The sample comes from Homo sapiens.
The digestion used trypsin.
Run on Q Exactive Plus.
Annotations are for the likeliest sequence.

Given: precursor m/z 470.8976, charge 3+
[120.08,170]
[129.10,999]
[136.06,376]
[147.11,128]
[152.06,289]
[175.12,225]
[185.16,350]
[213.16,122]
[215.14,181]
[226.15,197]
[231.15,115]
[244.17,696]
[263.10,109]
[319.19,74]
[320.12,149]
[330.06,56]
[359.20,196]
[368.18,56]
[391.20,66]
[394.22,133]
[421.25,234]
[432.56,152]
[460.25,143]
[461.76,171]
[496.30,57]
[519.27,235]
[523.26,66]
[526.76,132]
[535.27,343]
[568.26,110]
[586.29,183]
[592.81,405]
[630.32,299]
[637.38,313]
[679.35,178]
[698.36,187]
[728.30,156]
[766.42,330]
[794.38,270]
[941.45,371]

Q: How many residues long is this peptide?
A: 12 residues long.

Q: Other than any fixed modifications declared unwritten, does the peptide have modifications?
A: Yes. The peptide carries the following: phosphorylation on T10.

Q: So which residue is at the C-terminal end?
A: That is lysine (K).

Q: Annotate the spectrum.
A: 120.08 -> Imm-F, 129.10 -> y1-H2O, 147.11 -> y1, 226.15 -> y2-H2O, 244.17 -> y2, 319.19 -> y6-H3PO4(2+), 320.12 -> int. FDG, 368.18 -> y6(2+), 391.20 -> b3, 461.76 -> y9-H3PO4(2+), 519.27 -> y10-H3PO4(2+), 535.27 -> b10-H3PO4(2+), 568.26 -> y10(2+), 592.81 -> y11-H3PO4(2+), 637.38 -> y6-H3PO4, 766.42 -> y7-H3PO4

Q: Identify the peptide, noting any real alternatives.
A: KFDGVEGPRT[Phospho]PK [confident]

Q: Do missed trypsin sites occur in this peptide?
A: Missed cleavages: 2; C-terminal to K1 and R9.

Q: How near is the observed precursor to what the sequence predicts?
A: The m/z should be 470.8974 in theory, so the error is +0.4 ppm.

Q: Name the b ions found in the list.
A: b3.